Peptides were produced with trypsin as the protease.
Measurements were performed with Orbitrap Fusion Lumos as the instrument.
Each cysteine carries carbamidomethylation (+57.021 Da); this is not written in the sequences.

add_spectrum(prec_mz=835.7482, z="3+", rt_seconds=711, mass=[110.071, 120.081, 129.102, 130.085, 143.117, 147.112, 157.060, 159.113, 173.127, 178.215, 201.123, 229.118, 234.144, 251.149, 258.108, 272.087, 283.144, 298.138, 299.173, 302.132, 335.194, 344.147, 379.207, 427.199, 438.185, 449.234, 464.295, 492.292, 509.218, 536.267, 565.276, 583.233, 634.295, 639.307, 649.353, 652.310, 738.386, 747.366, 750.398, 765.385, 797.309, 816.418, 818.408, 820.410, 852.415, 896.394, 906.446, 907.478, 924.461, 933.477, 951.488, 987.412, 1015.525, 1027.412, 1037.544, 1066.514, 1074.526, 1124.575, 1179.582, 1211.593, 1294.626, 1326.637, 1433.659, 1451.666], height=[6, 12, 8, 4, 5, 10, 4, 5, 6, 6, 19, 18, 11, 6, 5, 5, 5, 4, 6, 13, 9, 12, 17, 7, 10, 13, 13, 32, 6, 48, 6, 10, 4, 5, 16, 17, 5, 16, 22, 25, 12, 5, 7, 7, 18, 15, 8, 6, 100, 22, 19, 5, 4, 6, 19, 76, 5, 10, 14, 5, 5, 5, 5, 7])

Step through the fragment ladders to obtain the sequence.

Converting the precursor at m/z 835.7482 (3+) to neutral mass gives 2504.223 Da.

In the y series, reading runs from the C-terminus and begins at water plus a proton (19.018):
y1 147.112: +128.094 = K
y2 234.144: +87.032 = S
y3 335.194: +101.050 = T
y4 449.234: +114.040 = N
y5 536.267: +87.033 = S
y6 649.353: +113.086 = L/I
y7 750.398: +101.045 = T
y9 924.461: +174.063 = perhaps S + S
y10 1037.544: +113.083 = L/I
y11 1124.575: +87.031 = S
y12 1211.593: +87.018 = S
y13 1326.637: +115.044 = D
Mass difference, last y ion to MH+: 1178.59 = an unresolved gap

b series read N-terminus first; origin at a proton (1.007):
b(n) 299.173: +298.166 = an unresolved gap
b(n) 565.276: +266.103 = a gap that fits E + H (order open)
b(n) 652.310: +87.034 = S
b(n) 765.385: +113.075 = L/I
b(n) 852.415: +87.030 = S
b(n) 951.488: +99.073 = V
b(n) 1066.514: +115.026 = D
b(n) 1179.582: +113.068 = L/I
b(n) 1294.626: +115.044 = D

Partial sequence: <gap 298.166><gap 266.103>SLSVDLDSSL<gap 174.063>TLSNTSK. Each L may be isoleucine.

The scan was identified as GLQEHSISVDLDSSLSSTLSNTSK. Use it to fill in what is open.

- GLQ: calculated 298.164, observed 298.166
- EH: calculated 266.102, observed 266.103
- SS: calculated 174.064, observed 174.063
Total: 2504.224 Da calculated, 2504.223 Da from the precursor.

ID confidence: 99%
Annotation:
- immonium H, 110.071
- y1-H2O, 129.102
- y1-NH3, 130.085
- a2, 143.117
- y1, 147.112
- SI-CO internal, 173.127
- SI internal, 201.123
- DL internal, 229.118
- y2, 234.144
- QE internal, 258.108
- b5++, 283.144
- b3, 299.173
- SVD internal, 302.132
- y3, 335.194
- DLD internal, 344.147
- y4, 449.234
- y5, 536.267
- b5, 565.276
- b6-H2O, 634.295
- b12-NH3++, 639.307
- y6, 649.353
- b6, 652.310
- b7-H2O, 747.366
- y7, 750.398
- b7, 765.385
- y16-H2O++, 818.408
- y8-NH3, 820.410
- b8, 852.415
- y9-H2O, 906.446
- y9, 924.461
- b9-H2O, 933.477
- b9, 951.488
- y10, 1037.544
- b10, 1066.514
- y11, 1124.575
- b11, 1179.582
- y12, 1211.593
- b12, 1294.626
- y13, 1326.637
- b14-NH3, 1451.666